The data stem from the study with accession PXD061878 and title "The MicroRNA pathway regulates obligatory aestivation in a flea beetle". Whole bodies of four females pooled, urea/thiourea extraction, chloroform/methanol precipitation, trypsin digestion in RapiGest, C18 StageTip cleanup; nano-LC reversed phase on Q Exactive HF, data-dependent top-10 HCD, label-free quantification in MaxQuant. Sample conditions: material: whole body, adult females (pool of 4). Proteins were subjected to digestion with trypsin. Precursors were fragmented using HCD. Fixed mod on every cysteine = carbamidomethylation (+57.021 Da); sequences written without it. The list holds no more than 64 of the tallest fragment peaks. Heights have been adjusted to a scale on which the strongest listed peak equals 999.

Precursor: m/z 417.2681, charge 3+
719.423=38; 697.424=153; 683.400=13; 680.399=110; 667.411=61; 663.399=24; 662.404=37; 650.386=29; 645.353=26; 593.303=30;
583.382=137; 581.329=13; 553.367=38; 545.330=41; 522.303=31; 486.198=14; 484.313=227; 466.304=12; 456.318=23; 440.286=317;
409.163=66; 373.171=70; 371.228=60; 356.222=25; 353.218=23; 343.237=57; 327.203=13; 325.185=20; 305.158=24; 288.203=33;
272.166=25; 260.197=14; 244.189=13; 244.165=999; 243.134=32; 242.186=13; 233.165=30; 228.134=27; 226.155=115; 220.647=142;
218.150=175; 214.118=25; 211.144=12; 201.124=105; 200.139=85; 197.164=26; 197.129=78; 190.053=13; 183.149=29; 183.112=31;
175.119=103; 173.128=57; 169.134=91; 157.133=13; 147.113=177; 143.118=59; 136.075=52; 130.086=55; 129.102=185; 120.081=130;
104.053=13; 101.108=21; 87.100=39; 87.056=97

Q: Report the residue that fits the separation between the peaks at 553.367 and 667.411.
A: Measured gap 114.044 versus residue mass 114.043: a match to asparagine (N).

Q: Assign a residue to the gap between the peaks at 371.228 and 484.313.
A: The gap equals 113.085 and corresponds to leucine or isoleucine (L/I), which has a residue mass of 113.084.

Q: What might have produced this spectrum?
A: KLELVNLPVPK
How sure: 0.99

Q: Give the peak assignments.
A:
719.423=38 ?; 697.424=153 b6; 683.400=13 ?; 680.399=110 b6-NH3; 667.411=61 y6; 663.399=24 ?; 662.404=37 ?; 650.386=29 y6-NH3; 645.353=26 ?; 593.303=30 ?;
583.382=137 b5; 581.329=13 ?; 553.367=38 y5; 545.330=41 ?; 522.303=31 ?; 486.198=14 ?; 484.313=227 b4; 466.304=12 b4-H2O; 456.318=23 a4; 440.286=317 y4;
409.163=66 ?; 373.171=70 ?; 371.228=60 b3; 356.222=25 ?; 353.218=23 b3-H2O; 343.237=57 y3; 327.203=13 internal-LVN; 325.185=20 internal-NLP; 305.158=24 ?; 288.203=33 ?;
272.166=25 ?; 260.197=14 ?; 244.189=13 ?; 244.165=999 y2; 243.134=32 internal-LE; 242.186=13 b2; 233.165=30 ?; 228.134=27 internal-NL; 226.155=115 y2-H2O; 220.647=142 y4++;
218.150=175 ?; 214.118=25 internal-VN; 211.144=12 internal-LP; 201.124=105 ?; 200.139=85 internal-NL-CO; 197.164=26 ?; 197.129=78 internal-PV; 190.053=13 ?; 183.149=29 internal-LP-CO; 183.112=31 ?;
175.119=103 ?; 173.128=57 ?; 169.134=91 internal-PV-CO; 157.133=13 ?; 147.113=177 y1; 143.118=59 ?; 136.075=52 ?; 130.086=55 y1-NH3; 129.102=185 y1-H2O; 120.081=130 ?;
104.053=13 ?; 101.108=21 a1; 87.100=39 ?; 87.056=97 Imm-N